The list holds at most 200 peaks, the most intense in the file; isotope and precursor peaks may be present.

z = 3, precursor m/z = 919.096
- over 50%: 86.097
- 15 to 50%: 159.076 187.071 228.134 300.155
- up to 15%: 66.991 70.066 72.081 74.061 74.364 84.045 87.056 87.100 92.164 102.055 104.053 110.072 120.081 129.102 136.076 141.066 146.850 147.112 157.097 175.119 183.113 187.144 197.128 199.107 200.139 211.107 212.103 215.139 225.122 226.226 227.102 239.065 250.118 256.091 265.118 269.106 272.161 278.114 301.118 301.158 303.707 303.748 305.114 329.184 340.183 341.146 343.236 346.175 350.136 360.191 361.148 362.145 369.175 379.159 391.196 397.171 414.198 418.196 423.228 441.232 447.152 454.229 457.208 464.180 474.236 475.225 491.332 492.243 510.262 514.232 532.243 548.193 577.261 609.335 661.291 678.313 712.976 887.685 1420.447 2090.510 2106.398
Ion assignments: y1 175.119, y4 510.262, y5 609.335, b2 187.071, b3 300.155, b4 414.198, b5 577.261, b6 678.313, b4-NH3 397.171, a2 159.076, a3 272.161, internal TI-CO 187.144, internal TI-H2O 197.128, internal PE-CO 199.107, internal LN-CO 200.139, internal NP 212.103, internal TI 215.139, internal PE 227.102, internal LN 228.134, internal NY-CO 250.118, internal YT 265.118, internal MH 269.106, internal NY 278.114, internal TIN 329.184, internal PEI 340.183, internal NPE 341.146, internal NYT-H2O 361.148, internal NYT 379.159, internal LNY 391.196, internal PEIT 441.232, internal INPE 454.229, internal EITM 475.225, internal LNYT 492.243, Imm-P 70.066, Imm-V 72.081, Imm-T 74.061, Imm-E-H2O 84.045, Imm-L/I 86.097, Imm-N 87.056, Imm-E 102.055, Imm-M 104.053, Imm-H 110.072, Imm-F 120.081, Imm-Y 136.076, Imm-L/I iso1 87.100, b3 iso1 301.158
Plausible peptides:
#1 GELNYTINPEITMHMDGTEVSFTR 0.90
Calculated mass: 2754.2629 Da
Bond coverage: 8 of 23
Source protein: Large ribosomal subunit protein uL6 (rplF, A0ABN9YWA8)
Protein positions: 31-54
Organism: Fructobacillus tropaeoli
Measured neutral mass: 2754.266 Da

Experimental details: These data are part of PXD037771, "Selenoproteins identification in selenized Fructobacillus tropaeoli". In terms of species, the sample is from Fructobacillus tropaeoli. Sample conditions: strain: CRL 2034; material: cell-free extract; medium: MRSf; time: 24 h growth; extract: size-exclusion chromatography selenium peak fraction, trypsin digest. Protease used: trypsin. Instrument: Q Exactive HF, HCD.